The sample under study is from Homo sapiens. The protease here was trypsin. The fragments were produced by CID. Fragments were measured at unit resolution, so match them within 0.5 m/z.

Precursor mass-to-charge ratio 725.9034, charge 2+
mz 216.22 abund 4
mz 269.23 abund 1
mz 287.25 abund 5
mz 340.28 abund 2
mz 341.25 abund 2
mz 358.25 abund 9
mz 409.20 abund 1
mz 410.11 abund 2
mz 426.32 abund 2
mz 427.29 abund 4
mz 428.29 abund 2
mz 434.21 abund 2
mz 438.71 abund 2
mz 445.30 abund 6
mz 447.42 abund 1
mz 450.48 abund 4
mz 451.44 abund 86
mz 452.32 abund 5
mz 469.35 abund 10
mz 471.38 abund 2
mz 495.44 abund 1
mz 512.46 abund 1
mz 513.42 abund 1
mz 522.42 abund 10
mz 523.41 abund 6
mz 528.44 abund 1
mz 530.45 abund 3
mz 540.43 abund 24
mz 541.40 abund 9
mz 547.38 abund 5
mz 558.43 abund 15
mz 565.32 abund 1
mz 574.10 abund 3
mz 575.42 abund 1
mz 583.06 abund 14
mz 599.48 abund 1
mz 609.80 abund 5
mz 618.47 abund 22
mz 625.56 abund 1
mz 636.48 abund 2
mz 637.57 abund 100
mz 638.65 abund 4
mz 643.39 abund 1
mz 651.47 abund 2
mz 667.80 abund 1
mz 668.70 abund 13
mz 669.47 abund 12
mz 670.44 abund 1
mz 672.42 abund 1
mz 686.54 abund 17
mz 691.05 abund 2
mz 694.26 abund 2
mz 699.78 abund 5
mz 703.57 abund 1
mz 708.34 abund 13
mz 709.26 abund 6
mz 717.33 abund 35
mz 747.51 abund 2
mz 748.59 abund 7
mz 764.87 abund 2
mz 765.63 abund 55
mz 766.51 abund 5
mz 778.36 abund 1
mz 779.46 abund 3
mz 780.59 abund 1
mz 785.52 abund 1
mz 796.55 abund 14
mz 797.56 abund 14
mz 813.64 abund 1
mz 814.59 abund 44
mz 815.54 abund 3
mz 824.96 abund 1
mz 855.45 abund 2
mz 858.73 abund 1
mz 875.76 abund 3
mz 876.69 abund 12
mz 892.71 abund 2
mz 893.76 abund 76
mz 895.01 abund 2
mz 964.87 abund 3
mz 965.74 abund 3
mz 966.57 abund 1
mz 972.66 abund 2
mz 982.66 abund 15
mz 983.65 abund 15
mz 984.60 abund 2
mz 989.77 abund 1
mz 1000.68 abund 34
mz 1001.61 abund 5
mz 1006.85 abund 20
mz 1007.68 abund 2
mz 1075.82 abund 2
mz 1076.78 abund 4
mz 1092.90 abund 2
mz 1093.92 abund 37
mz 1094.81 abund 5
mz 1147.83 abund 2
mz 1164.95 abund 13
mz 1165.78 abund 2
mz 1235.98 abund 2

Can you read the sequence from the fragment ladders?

The precursor at m/z 725.9034, charge 2+, has a neutral mass of 1449.792 Da.

With water plus a proton (19.018) as the starting point, the y ladder from the C-terminus reads:
y1 451.44: +432.42 = K(+304.21)
y2 637.57: +186.13 = W
y3 765.63: +128.06 = Q
y4 893.76: +128.13 = Q
y5 1006.85: +113.09 = L/I
y6 1093.92: +87.07 = S
y7 1164.95: +71.03 = A
Delta (MH+ - last y): 285.85 = unidentified residues

From the N-terminus, the b series, with one proton (1.007) as its origin:
b2 216.22: +215.21 = tentatively N + T, or Q + S, order unknown
b3 287.25: +71.03 = A
b4 358.25: +71.00 = A
b5 445.30: +87.05 = S
b6 558.43: +113.13 = L/I
b7 686.54: +128.11 = Q
b8 814.59: +128.05 = Q
b9 1000.68: +186.09 = W
Difference between MH+ less water and the last b ion: 432.11 = K(+304.21)

Sequence with mass gaps: {215.21}AASLQQWK[TMTpro]. Each L may be isoleucine.

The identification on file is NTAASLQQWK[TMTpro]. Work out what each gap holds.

NT weighs 215.091, for the gap of 215.21.
The peptide's calculated mass is 1449.790 Da.

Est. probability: 0.99
Assigned peaks:
- 216.22: b2
- 287.25: b3
- 358.25: b4
- 427.29: b5-H2O
- 445.30: b5
- 451.44: y1
- 452.32: y1 iso1
- 530.45: a6
- 540.43: b6-H2O
- 558.43: b6
- 583.06: y7^2
- 618.47: y8^2
- 637.57: y2
- 638.65: y2 iso1
- 686.54: b7
- 717.33: parent-H2O^2
- 748.59: y3-NH3
- 765.63: y3
- 766.51: y3 iso1
- 796.55: b8-H2O
- 797.56: b8-NH3
- 814.59: b8
- 815.54: b8 iso1
- 875.76: y4-H2O
- 876.69: y4-NH3
- 893.76: y4
- 972.66: a9
- 982.66: b9-H2O
- 983.65: b9-NH3
- 984.60: b9-NH3 iso1
- 1000.68: b9
- 1001.61: b9 iso1
- 1006.85: y5
- 1007.68: y5 iso1
- 1076.78: y6-NH3
- 1093.92: y6
- 1094.81: y6 iso1
- 1164.95: y7
- 1165.78: y7 iso1